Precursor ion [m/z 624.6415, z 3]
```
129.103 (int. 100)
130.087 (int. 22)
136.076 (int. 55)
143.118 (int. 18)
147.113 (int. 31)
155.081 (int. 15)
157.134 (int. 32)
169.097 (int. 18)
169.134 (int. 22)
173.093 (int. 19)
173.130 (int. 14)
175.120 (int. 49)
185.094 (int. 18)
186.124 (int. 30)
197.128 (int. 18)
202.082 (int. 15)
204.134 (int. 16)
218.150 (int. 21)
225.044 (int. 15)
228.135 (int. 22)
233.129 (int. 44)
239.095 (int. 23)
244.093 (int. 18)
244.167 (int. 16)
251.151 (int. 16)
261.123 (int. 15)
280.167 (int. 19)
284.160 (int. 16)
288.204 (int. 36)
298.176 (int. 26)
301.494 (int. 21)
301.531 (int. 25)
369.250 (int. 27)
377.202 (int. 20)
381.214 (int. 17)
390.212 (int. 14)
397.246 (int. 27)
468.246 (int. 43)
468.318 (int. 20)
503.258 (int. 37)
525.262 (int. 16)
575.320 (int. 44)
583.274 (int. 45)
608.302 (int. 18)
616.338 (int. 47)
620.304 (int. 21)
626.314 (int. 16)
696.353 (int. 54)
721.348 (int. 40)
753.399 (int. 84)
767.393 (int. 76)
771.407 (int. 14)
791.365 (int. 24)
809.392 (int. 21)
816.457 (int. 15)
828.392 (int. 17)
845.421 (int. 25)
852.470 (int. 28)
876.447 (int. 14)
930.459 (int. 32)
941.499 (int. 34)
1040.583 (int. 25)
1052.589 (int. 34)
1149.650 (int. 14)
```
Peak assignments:
147.113: y1
218.150: y2
381.214: y3
468.246: y4
583.274: y5
696.353: y6
767.393: y7
930.459: y8
129.103: y1-H2O
130.087: y1-NH3
525.262: b5-H2O
626.314: b6-H2O
202.082: int(GSG)
136.076: imm(Y)
Peptide call: EDGKLTGSGPYALDSYAK
Match probability: 90%
Mods: none
Calculated mass: 1870.8949 Da
Mass error: +4.2 ppm
Intensity explained: 30%
Bond coverage: 8 of 17
Order not fixed by the main ion series: E1-P10
Likely interfering peptide: VPSLVHLGAAER (2+, m/z 624.86): y1 175.120, b2 197.128, b3 284.160, b4 397.246, y5 503.258, y6 616.338, y7 753.399, y8 852.470, y10 1052.589

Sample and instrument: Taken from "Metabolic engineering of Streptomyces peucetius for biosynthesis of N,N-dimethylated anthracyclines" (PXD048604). Source organism: Streptomyces peucetius subsp. caesius. Enzyme: trypsin. Note that the data were acquired on Q Exactive HF with HCD fragmentation.